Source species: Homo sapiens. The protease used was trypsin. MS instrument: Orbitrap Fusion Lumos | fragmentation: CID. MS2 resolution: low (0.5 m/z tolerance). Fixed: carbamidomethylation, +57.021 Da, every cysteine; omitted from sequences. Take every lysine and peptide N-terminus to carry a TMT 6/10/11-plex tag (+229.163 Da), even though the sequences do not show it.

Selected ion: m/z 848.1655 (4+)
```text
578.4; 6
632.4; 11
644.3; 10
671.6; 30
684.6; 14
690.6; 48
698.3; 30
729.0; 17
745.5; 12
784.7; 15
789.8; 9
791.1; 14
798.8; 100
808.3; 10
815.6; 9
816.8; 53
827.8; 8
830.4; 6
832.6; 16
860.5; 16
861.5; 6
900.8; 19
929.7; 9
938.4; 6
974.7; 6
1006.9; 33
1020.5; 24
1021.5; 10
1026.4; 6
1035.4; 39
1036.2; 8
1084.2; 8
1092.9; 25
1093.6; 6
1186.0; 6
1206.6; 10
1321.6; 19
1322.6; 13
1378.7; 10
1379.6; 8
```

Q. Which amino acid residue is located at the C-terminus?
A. Lysine, i.e. K.

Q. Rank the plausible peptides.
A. CIELDCWDGPDGM(+15.99)PVIYHGHTLTTK
Probability correct: 99%

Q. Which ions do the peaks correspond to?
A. 578.4 = y3, 632.4 = b3, 671.6 = y16 3+, 690.6 = y17 3+, 729.0 = y18 3+, 745.5 = b4, 791.1 = y19 3+, 798.8 = y12 2+, 815.6 = b12-H2O 2+, 860.5 = b5, 861.5 = b5 isotope, 900.8 = y14 2+ or b21 3+, 929.7 = y6, 1006.9 = y16 2+, 1020.5 = b6, 1021.5 = b6 isotope, 1035.4 = y17 2+, 1092.9 = y18 2+, 1186.0 = y19 2+, 1206.6 = b7, 1321.6 = b8, 1322.6 = b8 isotope, 1378.7 = b9

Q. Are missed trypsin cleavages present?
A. None were missed.

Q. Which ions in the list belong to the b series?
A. b3, b4, b5, b6, b7, b8 and b9.